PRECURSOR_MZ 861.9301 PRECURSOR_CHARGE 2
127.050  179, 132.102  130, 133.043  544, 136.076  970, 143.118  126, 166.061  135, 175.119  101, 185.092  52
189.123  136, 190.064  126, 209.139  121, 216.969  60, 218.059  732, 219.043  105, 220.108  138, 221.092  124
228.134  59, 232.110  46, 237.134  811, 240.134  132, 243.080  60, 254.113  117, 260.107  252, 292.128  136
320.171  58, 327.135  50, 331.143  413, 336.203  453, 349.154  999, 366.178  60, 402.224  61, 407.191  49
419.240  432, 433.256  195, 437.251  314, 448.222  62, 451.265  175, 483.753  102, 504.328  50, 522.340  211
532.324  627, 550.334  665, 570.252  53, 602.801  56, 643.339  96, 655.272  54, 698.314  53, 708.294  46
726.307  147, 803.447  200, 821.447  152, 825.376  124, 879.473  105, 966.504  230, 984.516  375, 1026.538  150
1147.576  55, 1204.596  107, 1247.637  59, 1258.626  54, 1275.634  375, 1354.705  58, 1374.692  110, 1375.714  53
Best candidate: VHVTLPSSYYGAVC(+57.02)GL - 99%
Theoretical neutral mass: 1721.8447 Da
Bond coverage: 12 of 15
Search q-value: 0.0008
Protein: Mucin-2 (Fcgbpl1, E9PVG8)
Species: Mus musculus
Specificity: one end was not made by the enzyme
Order taken from the database: V1-H2, P6-S8
Annotation: 132.102 [y1] | 189.123 [y2] | 349.154 [y3] | 448.222 [y4] | 237.134 [b2] | 336.203 [b3] | 437.251 [b4] | 550.334 [b5] | 821.447 [b8] | 984.516 [b9] | 1147.576 [b10] | 1204.596 [b11] | 602.801 [b11(2+)] | 1275.634 [b12] | 1374.692 [b13] | 331.143 [y3-H2O] | 419.240 [b4-H2O] | 532.324 [b5-H2O] | 803.447 [b8-H2O] | 402.224 [b8-H2O(2+)] | 966.504 [b9-H2O] | 483.753 [b9-H2O(2+)] | 209.139 [a2] | 522.340 [a5] | 1247.637 [a12] | 185.092 [internal PS] | 190.064 [internal C(+57.02)G-CO] | 218.059 [internal C(+57.02)G] | 221.092 [internal YG] | 228.134 [internal GAV] | 232.110 [internal VC(+57.02)-CO] | 260.107 [internal VC(+57.02)] | 292.128 [internal YGA] | 327.135 [internal YY] | 451.265 [internal HVTL] | 655.272 [internal PSSYYG] | 133.043 [imm(C(cam))] | 136.076 [imm(Y)]

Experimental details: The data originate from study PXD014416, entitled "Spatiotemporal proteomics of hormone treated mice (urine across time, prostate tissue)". The sample was taken from Mus musculus. Conditions of this sample: material: prostate; treatment: untreated; time: 8 weeks. The enzyme used for digestion was trypsin. MS/MS on Q Exactive, fragmentation by HCD.